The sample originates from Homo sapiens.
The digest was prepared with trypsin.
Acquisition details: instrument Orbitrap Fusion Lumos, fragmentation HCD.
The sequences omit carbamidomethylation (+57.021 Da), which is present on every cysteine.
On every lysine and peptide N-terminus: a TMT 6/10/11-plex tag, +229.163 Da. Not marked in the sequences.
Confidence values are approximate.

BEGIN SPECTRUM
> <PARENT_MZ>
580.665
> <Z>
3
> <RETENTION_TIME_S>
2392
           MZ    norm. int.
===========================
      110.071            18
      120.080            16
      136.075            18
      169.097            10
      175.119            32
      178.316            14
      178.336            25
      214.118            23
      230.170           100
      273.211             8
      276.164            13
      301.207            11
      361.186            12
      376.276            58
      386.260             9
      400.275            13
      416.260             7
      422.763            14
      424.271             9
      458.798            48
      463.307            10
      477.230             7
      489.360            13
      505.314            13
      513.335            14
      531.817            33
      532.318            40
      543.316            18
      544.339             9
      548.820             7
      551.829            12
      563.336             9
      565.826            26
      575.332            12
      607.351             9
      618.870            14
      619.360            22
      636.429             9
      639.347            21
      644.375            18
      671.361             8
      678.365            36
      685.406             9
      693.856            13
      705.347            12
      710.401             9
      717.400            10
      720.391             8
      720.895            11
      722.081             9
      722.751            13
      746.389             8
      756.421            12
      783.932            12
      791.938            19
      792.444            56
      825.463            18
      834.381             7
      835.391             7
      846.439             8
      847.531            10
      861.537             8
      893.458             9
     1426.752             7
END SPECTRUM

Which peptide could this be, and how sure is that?
  AVYDTNPAKFR, 99%

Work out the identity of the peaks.
immonium F: 120.08
immonium Y: 136.08
y(1): 175.12
cleaved tag: 230.17
a(1): 273.21
b(1): 301.21
b(2): 400.28
y(5)^2+: 424.27
y(7)^2+: 531.82
y(7)^2+ 13C: 532.32
b(3): 563.34
b(4): 678.37
y(10)^2+: 720.39
y(10)^2+ 13C: 720.90
y(5): 847.53
b(6): 893.46